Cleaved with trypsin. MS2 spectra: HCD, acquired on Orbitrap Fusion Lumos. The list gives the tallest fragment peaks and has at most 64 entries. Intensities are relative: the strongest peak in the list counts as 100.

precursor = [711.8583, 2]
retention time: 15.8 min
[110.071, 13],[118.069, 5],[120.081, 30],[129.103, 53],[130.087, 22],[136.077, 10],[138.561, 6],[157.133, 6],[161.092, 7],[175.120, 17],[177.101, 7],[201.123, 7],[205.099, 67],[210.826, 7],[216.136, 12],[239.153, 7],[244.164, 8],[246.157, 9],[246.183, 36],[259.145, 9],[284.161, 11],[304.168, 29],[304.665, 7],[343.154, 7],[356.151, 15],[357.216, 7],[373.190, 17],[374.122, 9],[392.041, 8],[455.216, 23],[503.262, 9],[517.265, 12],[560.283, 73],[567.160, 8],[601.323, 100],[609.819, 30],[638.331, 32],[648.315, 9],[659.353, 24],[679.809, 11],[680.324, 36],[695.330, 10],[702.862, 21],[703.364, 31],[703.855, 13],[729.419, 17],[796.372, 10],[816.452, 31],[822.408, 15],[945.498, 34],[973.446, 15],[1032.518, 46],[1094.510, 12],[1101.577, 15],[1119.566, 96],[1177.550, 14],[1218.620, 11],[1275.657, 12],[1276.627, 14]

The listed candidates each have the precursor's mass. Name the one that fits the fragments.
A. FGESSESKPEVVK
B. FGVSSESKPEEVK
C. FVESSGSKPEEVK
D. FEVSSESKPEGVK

Best fit: B
Matched ions (b and y): 8 for A, 17 for B, 9 for C and 5 for D.

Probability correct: 0.99
Marked peaks: 601.323 = y5 | 1119.566 = y10 | 560.283 = y10²⁺ | 205.099 = b2 | 129.103 = y1-H2O | 1032.518 = y9 | 246.183 = y2 | 945.498 = y8 | 638.331 = y12²⁺ | 703.364 = parent-H2O²⁺ iso1 | 816.452 = y7 | 120.081 = immonium F | 609.819 = y11²⁺ | 304.168 = b3 | 455.216 = int PEEV | 130.087 = y1-NH3 | 702.862 = parent-H2O²⁺ | 373.190 = b4-H2O | 729.419 = y6 | 822.408 = b8 | 1276.627 = b12 | 1177.550 = b11 | 216.136 = int SK | 1275.657 = y12 | 1218.620 = y11 | 357.216 = y3-H2O | 177.101 = a2